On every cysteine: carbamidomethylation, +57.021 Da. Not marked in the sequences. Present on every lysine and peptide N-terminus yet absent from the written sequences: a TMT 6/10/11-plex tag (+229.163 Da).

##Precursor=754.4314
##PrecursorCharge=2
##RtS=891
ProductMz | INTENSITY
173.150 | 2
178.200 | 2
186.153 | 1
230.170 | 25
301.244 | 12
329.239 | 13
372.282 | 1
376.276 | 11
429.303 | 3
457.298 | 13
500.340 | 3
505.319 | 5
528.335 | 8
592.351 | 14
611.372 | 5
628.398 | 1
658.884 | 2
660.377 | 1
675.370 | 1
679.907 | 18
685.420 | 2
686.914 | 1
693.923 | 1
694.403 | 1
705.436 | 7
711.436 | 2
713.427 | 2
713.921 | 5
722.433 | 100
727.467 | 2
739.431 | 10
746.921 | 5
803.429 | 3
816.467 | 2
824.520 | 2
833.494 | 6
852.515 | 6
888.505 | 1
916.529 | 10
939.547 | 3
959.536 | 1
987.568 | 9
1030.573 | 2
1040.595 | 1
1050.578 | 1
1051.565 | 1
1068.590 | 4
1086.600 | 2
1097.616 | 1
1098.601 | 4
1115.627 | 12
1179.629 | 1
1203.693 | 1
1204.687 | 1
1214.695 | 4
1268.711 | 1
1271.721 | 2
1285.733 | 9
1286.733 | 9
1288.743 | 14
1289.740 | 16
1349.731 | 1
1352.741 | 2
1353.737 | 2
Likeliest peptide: VQAM(+15.99)QISEK
Assignment confidence: very strong
Chemical formula: C59[13C]8H116N14[15N]2O20S
Monoisotopic mass: 1506.8482 Da
Precursor error: +0.1 ppm
Explained intensity: 69%
Bond coverage: 8 of 8
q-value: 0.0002
Species: Mus musculus
Observed mass: 1506.848 Da
Order not fixed by the main ion series: none
Annotated peaks: 230.170: tag ion, 301.244: a1, 329.239: b1, 376.276: y1, 429.303: a2, 457.298: b2, 500.340: a3, 505.319: y2, 528.335: b3, 592.351: y3, 611.372: b4-CH4SO, 675.370: b4, 705.436: y4, 722.433: p-CH4SO(2+), 739.431: b5-CH4SO, 803.429: b5, 816.467: y5-NH3, 833.494: y5, 852.515: b6-CH4SO, 916.529: y6-CH4SO, 939.547: b7-CH4SO, 987.568: y7-CH4SO, 1051.565: y7, 1068.590: b8-CH4SO, 1115.627: y8-CH4SO, 1179.629: y8

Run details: Organism: Mus musculus. Sample conditions: run type: fraction series; material: liver; genotype: Hlcs floxed; time: 24 h fasted; tmt mix: eGFP-injected control and iCre-injected Hlcs liver knockout; fraction: 1. Enzyme: trypsin. MS instrument: Orbitrap Fusion Lumos | fragmentation: HCD.